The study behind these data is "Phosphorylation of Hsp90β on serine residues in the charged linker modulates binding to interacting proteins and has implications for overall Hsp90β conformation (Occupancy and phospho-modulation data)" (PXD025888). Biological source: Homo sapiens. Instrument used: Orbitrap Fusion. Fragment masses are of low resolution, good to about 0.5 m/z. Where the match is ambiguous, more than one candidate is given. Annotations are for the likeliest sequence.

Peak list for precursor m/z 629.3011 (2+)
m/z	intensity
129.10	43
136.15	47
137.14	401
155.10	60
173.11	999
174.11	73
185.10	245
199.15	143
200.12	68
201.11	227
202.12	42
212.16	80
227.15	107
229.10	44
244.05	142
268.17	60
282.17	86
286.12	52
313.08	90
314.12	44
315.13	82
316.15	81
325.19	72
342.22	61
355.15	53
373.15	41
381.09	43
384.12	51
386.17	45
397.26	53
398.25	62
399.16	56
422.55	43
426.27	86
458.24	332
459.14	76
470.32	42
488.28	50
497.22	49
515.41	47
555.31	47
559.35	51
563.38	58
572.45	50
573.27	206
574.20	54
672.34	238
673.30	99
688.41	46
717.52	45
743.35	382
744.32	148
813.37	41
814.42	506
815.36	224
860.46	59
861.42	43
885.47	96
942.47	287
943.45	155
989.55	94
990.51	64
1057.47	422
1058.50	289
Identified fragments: 185.10 is y1, 458.24 is y4, 573.27 is y5, 672.34 is y6, 743.35 is y7, 814.42 is y8, 885.47 is y9, 942.47 is y10, 1057.47 is y11, 201.11 is b2, 316.15 is b3, 373.15 is b4, 515.41 is b6, 282.17 is y2-H2O, 555.31 is y5-H2O, 355.15 is b4-H2O, 426.27 is b5-H2O, 497.22 is b6-H2O, 173.11 is a2, 459.14 is y4 13C, 574.20 is y5 13C, 673.30 is y6 13C, 744.32 is y7 13C, 815.36 is y8 13C, 943.45 is y10 13C, 1058.50 is y11 13C
First choice: SLDGAAAVDSADR(+10), confident, 99%
Modified residues: a heavy SILAC label on R13
Formula: C43[13C]6H82N12[15N]4O22
Calculated monoisotopic mass: 1256.5872 Da
Matched intensity: 67%
Bonds covered: 9 of 12
Source protein: Protein 4.1 (EPB41, P11171)
Protein's organism: Homo sapiens
Precursor neutral mass: 1256.588 Da